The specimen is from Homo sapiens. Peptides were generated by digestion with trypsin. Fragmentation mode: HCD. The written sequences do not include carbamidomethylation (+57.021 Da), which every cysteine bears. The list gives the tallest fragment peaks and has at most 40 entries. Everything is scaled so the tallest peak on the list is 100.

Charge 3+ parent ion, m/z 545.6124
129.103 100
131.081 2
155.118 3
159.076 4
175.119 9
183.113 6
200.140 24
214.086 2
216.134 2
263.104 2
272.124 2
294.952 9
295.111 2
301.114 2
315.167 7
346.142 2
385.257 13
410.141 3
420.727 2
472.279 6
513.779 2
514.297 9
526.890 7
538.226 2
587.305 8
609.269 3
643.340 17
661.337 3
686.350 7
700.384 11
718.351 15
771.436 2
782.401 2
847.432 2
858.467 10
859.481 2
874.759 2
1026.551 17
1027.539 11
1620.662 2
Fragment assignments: y1 +R = 175.12 | y3 +PI = 385.26 | y4 +E = 514.30 | y5 +E = 643.34 | y6 +K = 771.44 | y7 +S = 858.47 | y9 +PA = 1026.55 | y9 2+ = 513.78 | y10 2+ +M[Oxidation] = 587.31 | y12 2+ +DF = 718.35 | y13 2+ +K = 782.40 | b2 +AK = 200.14 | b3 +D = 315.17 | b5 +FM[Oxidation] = 609.27 | y7-H2O 2+ = 420.73 | y12-CH4SO 2+ = 686.35 | b2-NH3 = 183.11 | internal AS-CO = 131.08 | internal AS = 159.08 | internal SK = 216.13 | internal DF = 263.10 | internal FM[Oxidation] = 295.11 | internal DFM[Oxidation] = 410.14
Top hit: AKDFM[Oxidation]PASKEEPIR
Certainty: confident, 99%
Lower-ranked matches: none
PTMs: oxidation on M5
Precursor error: +1.2 ppm
Protein: Telomerase-binding protein EST1A (SMG6, Q86US8)
Protein's organism: Homo sapiens
Residues the ladder does not order: P6-A7, P12-I13